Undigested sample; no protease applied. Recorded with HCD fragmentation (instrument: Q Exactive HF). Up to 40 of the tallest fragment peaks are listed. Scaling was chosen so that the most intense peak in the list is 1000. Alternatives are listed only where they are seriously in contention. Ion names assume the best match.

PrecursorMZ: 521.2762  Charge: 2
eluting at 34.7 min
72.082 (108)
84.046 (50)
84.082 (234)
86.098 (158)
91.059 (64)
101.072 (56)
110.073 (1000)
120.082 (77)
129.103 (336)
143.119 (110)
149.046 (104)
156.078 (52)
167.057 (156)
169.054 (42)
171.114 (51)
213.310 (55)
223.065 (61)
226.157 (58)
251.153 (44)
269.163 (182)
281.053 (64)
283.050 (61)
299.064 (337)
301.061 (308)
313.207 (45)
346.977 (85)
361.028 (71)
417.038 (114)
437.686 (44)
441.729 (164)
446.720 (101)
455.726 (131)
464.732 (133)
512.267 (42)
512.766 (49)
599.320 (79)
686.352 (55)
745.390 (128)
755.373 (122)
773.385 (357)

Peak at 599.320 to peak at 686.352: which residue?
Taking the difference yields 87.032, in agreement with serine (S), residue mass 87.032.

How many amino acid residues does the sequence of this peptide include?
9 residues long.

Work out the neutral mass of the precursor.
Evaluating 2 × (m/z − 1.00728) gives 1040.538 Da.

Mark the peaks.
110.073 (imm(H)); 773.385 (b7); 269.163 (y2); 86.098 (imm(L/I)); 455.726 (b8^2+); 745.390 (a7); 755.373 (b7-H2O); 446.720 (b8-H2O^2+); 599.320 (b5); 686.352 (b6); 84.046 (imm(E-H2O)); 512.766 (p-NH3^2+); 251.153 (y2-H2O); 512.267 (p-H2O^2+)

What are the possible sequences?
REALESSHL
Match probability: 99%

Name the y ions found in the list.
y2.

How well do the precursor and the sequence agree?
Error in ppm: +12.3 (calculated m/z 521.2698).

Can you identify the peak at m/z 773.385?
m/z 773.385 = b7; the first 7 residues (REALESS), charge 1+.